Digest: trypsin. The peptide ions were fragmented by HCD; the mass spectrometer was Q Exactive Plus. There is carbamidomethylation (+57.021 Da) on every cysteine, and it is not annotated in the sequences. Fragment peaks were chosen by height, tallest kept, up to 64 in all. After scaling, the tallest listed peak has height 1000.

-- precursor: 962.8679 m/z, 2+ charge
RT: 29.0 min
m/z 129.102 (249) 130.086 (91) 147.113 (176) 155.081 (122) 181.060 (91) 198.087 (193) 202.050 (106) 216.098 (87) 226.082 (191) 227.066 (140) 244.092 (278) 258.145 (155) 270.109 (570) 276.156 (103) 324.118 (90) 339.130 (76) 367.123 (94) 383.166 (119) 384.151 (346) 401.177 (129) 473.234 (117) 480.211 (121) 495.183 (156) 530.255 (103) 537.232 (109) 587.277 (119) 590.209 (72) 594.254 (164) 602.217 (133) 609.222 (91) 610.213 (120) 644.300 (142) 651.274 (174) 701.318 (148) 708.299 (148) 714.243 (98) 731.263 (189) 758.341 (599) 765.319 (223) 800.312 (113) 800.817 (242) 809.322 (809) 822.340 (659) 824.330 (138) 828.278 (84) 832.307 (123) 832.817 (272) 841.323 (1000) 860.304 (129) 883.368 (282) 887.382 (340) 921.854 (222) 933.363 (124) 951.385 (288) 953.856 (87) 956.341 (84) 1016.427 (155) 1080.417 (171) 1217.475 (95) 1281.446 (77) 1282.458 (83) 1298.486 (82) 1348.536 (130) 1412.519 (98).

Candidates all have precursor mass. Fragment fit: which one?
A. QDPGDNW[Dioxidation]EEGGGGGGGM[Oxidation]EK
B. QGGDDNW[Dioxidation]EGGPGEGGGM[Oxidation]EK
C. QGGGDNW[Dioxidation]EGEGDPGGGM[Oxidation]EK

QDPGDNW[Dioxidation]EEGGGGGGGM[Oxidation]EK, listed as A. How many b and y ions match? 16 for A, 5 for B and 5 for C.

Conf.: 90%
Matched peaks: y1-18 at 129.102; y1-17 at 130.086; y1 at 147.113; internal PG at 155.081; a2 at 216.098; b2-18 at 226.082; b2-17 at 227.066; b2 at 244.092; y2-18 at 258.145; internal DPG at 270.109; y2 at 276.156; b3-17 at 324.118; y9(2+) at 383.166; internal PGDN at 384.151; y5-64 at 473.234; y4 at 480.211; b5-18 at 495.183; y6-64 at 530.255; y5 at 537.232; y7-64 at 587.277; y6 at 594.254; internal PGDNW[Dioxidation] at 602.217; b6-18 at 609.222; b6-17 at 610.213; y8-64 at 644.300; y7 at 651.274; y9-64 at 701.318; y8 at 708.299; internal PGDNW[Dioxidation]E at 731.263; y10-64 at 758.341; y9 at 765.319; y17-64(2+) at 809.322; y10 at 822.340; b7-17 at 828.278; y17-18(2+) at 832.307; y17-17(2+) at 832.817; y17(2+) at 841.323; y11-64 at 887.382; y11-18 at 933.363; y11 at 951.385; precursor-18(2+) at 953.856; b8-18 at 956.341; y12-64 at 1016.427; y12 at 1080.417; y13 at 1298.486; y14-64 at 1348.536; y14 at 1412.519